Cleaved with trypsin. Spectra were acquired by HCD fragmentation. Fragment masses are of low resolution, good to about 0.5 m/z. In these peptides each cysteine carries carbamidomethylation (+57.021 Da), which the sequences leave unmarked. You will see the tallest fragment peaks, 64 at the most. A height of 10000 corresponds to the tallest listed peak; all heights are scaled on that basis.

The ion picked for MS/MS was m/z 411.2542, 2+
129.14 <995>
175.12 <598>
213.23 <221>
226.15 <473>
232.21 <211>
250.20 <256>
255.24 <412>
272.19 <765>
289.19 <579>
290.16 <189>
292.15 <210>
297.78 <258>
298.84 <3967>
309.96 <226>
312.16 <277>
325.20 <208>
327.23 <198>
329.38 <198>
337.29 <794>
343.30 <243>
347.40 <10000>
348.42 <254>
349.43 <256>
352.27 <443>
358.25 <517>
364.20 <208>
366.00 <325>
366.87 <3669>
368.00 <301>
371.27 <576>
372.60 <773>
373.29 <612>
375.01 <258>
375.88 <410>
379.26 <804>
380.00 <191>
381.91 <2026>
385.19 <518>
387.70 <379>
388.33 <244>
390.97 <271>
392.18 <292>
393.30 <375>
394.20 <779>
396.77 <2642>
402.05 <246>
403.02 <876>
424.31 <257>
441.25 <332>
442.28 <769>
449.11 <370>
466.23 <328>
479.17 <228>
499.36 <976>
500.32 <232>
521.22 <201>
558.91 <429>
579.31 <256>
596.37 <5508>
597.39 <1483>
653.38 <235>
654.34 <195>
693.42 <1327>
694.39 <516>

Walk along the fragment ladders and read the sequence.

At charge 2+, a precursor m/z of 411.2542 gives a neutral mass of 820.494 Da.

The y series is read from the C-terminus and starts from water plus a proton (19.018):
y1 175.12: +156.10 = R
y2 272.19: +97.07 = P
y3 371.27: +99.08 = V
y4 499.36: +128.09 = K/Q
y5 596.37: +97.01 = P
y6 693.42: +97.05 = P
Spacing between the final y ion and MH+: 128.08 = a gap consistent with K/Q, or A + G

b ions read from the N-terminal end; the starting point is a proton (1.007):
b? 129.14: +128.13 = a gap consistent with K/Q, or A + G
b? 226.15: +97.01 = P

Combined: <128.13>PP(K/Q)VPR. These steps give only the mass of each gap.

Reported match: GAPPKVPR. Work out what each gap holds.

The gap of 128.13 is GA, calculated 128.059.
Whole peptide: calculated 820.492 Da, measured 820.494.

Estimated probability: 0.99
Peak identities: y1 +R = 175.12 | y2 +P = 272.19 | y3 +V = 371.27 | y4 +K = 499.36 | y5 +P = 596.37 | y5++ = 298.84 | y6 +P = 693.42 | y6++ = 347.40 | b2 +GA = 129.14 | b3 +P = 226.15 | precursor-NH3++ = 403.02 | y4 13C = 500.32 | y5 13C = 597.39 | y6 13C = 694.39